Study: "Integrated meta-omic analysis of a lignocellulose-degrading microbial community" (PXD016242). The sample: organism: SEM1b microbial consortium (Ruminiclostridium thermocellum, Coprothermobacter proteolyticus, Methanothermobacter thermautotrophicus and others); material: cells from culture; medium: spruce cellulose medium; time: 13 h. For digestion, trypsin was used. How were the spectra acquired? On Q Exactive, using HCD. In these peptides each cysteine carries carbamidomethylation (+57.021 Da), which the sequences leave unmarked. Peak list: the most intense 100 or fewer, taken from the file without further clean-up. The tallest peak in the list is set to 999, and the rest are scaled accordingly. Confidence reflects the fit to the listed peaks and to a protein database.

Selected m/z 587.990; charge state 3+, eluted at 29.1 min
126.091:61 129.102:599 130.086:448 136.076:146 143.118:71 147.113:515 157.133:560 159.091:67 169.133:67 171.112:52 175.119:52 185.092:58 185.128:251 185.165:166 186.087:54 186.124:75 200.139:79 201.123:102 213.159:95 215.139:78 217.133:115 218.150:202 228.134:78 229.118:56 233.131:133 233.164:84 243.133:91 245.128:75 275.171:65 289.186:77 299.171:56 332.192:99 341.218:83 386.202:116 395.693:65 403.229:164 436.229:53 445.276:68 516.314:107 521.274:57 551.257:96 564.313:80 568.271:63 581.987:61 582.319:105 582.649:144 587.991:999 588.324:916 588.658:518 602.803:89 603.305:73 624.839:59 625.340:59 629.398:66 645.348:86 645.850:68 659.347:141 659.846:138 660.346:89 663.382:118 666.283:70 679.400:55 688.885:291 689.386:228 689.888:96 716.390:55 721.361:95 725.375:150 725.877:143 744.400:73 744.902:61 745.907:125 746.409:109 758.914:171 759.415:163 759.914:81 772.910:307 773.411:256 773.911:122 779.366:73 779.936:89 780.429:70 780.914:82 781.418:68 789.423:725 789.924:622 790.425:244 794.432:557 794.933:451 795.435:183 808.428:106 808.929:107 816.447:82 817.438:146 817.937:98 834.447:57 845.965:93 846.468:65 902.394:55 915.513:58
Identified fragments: {"147.11": "y1 +K", "218.15": "y2 +A", "275.17": "y3 +G", "332.19": "y4 +G", "445.28": "y5 +L", "629.40": "y7 +AI", "688.89": "y13 2+", "745.91": "y14 2+ +N", "789.42": "y15 2+ +S", "845.97": "y16 2+ +L", "564.31": "y16 3+", "185.13": "b2 +AL", "386.20": "b4 +SN", "395.69": "b7 2+ +PE[+21.9819]R", "602.80": "b11 2+", "659.35": "b12 2+ +I", "744.40": "b14 2+ +LG", "772.91": "b15 2+ +G", "808.43": "b16 2+ +A", "129.10": "y1-H2O", "130.09": "y1-NH3", "200.14": "y2-H2O", "201.12": "y2-NH3", "780.91": "y15-NH3 2+", "157.13": "a2", "581.99": "precursor-H2O 3+", "582.32": "precursor-NH3 3+", "587.99": "precursor 3+", "143.12": "int VA-CO", "171.11": "int VA", "186.09": "int GGA", "217.13": "int PF-CO", "228.13": "int LGG", "245.13": "int PF", "299.17": "int LGGA", "341.22": "int ILGG", "582.65": "precursor-NH3 3+ isotope", "588.32": "precursor 3+ isotope", "588.66": "precursor 3+ 2nd isotope", "603.31": "b11 2+ isotope", "659.85": "b12 2+ isotope", "660.35": "b12 2+ 2nd isotope", "689.39": "y13 2+ isotope", "689.89": "y13 2+ 2nd isotope", "744.90": "b14 2+ isotope", "746.41": "y14 2+ isotope", "773.41": "b15 2+ isotope", "773.91": "b15 2+ 2nd isotope", "781.42": "y15-NH3 2+ isotope", "789.92": "y15 2+ isotope", "790.43": "y15 2+ 2nd isotope", "808.93": "b16 2+ isotope", "846.47": "y16 2+ isotope"}
Candidate: ALSNPERPFVAILGGAK and a sodium ion in place of a proton (+21.982 Da), position not fixed by the fragments [probable]
Organism: Acetivibrio thermocellus
Precursor neutral mass: 1760.948 Da